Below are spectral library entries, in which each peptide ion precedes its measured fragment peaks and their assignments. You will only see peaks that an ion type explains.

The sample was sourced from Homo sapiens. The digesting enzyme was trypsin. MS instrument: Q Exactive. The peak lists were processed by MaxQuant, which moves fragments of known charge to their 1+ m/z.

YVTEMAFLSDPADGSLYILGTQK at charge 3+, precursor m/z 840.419
141.101 -- 7 "PA-CO internal"; 147.112 -- 6 "y1"; 169.096 -- 7 "PA internal"; 213.086 -- 6 "DP internal"; 230.113 -- 6 "TQ internal"; 231.096 -- 12 "TE internal"; 235.143 -- 34 "a2"; 249.159 -- 7 "LY-CO internal"; 257.160 -- 7 "y2-H2O"; 258.143 -- 10 "y2-NH3"
263.138 -- 20 "b2"; 275.169 -- 7 "y2"; 277.153 -- 6 "LY internal"; 284.123 -- 38 "DPA internal"; 341.144 -- 7 "PADG internal"; 346.175 -- 7 "b3-H2O"; 362.137 -- 13 "TEM internal"; 364.184 -- 10 "b3"; 376.217 -- 20 "y3"; 399.147 -- 6 "DPAD internal"
415.228 -- 11 "y4-H2O"; 433.176 -- 10 "TEMA internal"; 433.238 -- 58 "y4"; 475.215 -- 5 "b4-H2O"; 493.228 -- 7 "b4"; 528.310 -- 9 "y5-H2O"; 546.323 -- 58 "y5"; 624.265 -- 7 "b5"; 659.405 -- 51 "y6"; 677.291 -- 9 "b6-H2O"
695.304 -- 28 "b6"; 822.469 -- 100 "y7"; 824.357 -- 12 "b7-H2O"; 842.370 -- 31 "b7"; 935.551 -- 31 "y8"; 955.453 -- 20 "b8"; 1022.583 -- 21 "y9"; 1079.608 -- 47 "y10"; 1157.520 -- 16 "b10"; 1194.630 -- 51 "y11"
1265.657 -- 26 "y12"; 1344.709 -- 29 "y13-H2O"; 1362.719 -- 86 "y13"
Chance of being right: 0.99

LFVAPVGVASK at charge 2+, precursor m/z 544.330
157.096 -- 4 "VG internal"; 233.164 -- 81 "a2"; 254.148 -- 6 "PVG internal"; 261.159 -- 72 "b2"; 305.181 -- 9 "y3"; 325.186 -- 4 "APVG internal"; 329.199 -- 19 "y7++"; 360.228 -- 16 "b3"; 424.257 -- 6 "PVGVA internal"; 461.271 -- 9 "y5"
657.390 -- 100 "y7"; 728.428 -- 68 "y8"; 827.496 -- 75 "y9"; 974.563 -- 6 "y10"
Chance of being right: 0.99

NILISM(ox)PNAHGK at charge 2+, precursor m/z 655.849
183.112 -- 10 "IS-H2O internal"; 186.124 -- 1 "y2-H2O"; 199.180 -- 14 "IL-CO internal"; 200.139 -- 100 "a2"; 201.123 -- 1 "IS internal"; 204.134 -- 8 "y2"; 227.175 -- 7 "IL internal"; 228.134 -- 66 "b2"; 283.141 -- 2 "PNA internal"; 296.198 -- 2 "LIS-H2O internal"
313.224 -- 3 "a3"; 314.208 -- 2 "LIS internal"; 323.143 -- 1 "NAH internal"; 341.222 -- 51 "b3"; 412.229 -- 6 "y4"; 420.195 -- 3 "y8-H2O++"; 429.199 -- 7 "y8++"; 454.297 -- 2 "b4"; 485.739 -- 2 "y9++"; 606.302 -- 2 "y6-NH3"
623.327 -- 66 "y6"; 623.848 -- 2 "parent-CH4SO++"; 706.361 -- 6 "y7-CH4SO"; 770.362 -- 7 "y7"; 793.391 -- 41 "y8-CH4SO"; 839.383 -- 3 "y8-H2O"; 857.393 -- 83 "y8"; 906.478 -- 29 "y9-CH4SO"; 952.464 -- 2 "y9-H2O"; 970.474 -- 57 "y9"
1019.565 -- 39 "y10-CH4SO"; 1083.557 -- 70 "y10"
Chance of being right: 0.99

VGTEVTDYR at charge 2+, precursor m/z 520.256
157.096 -- 7 "b2"; 175.118 -- 34 "y1"; 240.134 -- 6 "b3-H2O"; 338.181 -- 100 "y2"; 369.178 -- 8 "b4-H2O"; 453.207 -- 7 "y3"; 554.252 -- 46 "y4"; 653.321 -- 77 "y5"; 782.363 -- 14 "y6"; 883.407 -- 9 "y7"
940.429 -- 48 "y8"
Chance of being right: 0.99

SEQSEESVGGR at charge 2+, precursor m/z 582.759
175.119 -- 3 "y1"; 189.087 -- 23 "a2"; 198.085 -- 4 "QS-H2O internal"; 199.071 -- 4 "b2-H2O"; 216.098 -- 5 "QS internal"; 217.082 -- 29 "b2"; 289.161 -- 23 "y3"; 327.129 -- 7 "b3-H2O"; 388.229 -- 7 "y4"; 475.262 -- 31 "y5"
604.303 -- 41 "y6"; 733.347 -- 35 "y7"; 820.379 -- 100 "y8"; 930.429 -- 44 "y9-H2O"; 948.443 -- 27 "y9"
Chance of being right: 0.99